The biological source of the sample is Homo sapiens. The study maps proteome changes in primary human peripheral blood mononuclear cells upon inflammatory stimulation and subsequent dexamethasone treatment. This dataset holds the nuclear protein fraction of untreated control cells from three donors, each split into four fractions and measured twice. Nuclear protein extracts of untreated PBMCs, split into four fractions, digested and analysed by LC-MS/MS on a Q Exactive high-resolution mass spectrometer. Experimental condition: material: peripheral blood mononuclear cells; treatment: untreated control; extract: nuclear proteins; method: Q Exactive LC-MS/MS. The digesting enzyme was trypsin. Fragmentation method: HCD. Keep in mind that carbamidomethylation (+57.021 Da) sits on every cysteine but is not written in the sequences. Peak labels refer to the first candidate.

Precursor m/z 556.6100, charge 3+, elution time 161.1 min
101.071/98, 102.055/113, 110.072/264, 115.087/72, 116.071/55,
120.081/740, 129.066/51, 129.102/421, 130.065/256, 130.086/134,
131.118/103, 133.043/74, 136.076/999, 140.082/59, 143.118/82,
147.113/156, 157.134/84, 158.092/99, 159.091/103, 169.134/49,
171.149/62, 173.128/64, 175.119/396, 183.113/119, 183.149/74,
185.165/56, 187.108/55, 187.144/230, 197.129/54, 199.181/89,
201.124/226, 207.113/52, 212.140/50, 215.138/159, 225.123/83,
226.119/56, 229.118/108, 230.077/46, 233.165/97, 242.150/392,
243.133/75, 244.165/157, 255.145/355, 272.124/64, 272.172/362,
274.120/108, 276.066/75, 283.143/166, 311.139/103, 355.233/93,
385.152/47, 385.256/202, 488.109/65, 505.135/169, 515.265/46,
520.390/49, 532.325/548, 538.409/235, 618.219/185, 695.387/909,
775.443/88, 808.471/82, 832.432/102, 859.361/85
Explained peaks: y1 at 175.119, y2 at 272.172, y3 at 385.256, y4 at 532.325, y5 at 695.387, y6 at 808.471, b2 at 242.150, b3 at 355.233, b4 at 515.265, y1-NH3 at 158.092, y2-NH3 at 255.145, b2-NH3 at 225.123, internal DI-CO at 201.124, internal DI at 229.118, internal LC at 274.120, internal CD at 276.066, internal YF-CO at 283.143, internal YF at 311.139, imm Q at 101.071, imm F at 120.081, imm C(cam) at 133.043, imm Y at 136.076
Hits: {"IQLCDN[Deamidated]DIYFIPR": 0.70, "IQLCDNDIYFIPR picked at isotope +1": 0.30}
The extra dalton could be deamidation or an isotope peak.
Source protein: Lysine-specific demethylase 9 (RSBN1, Q5VWQ0) | Taxon: Homo sapiens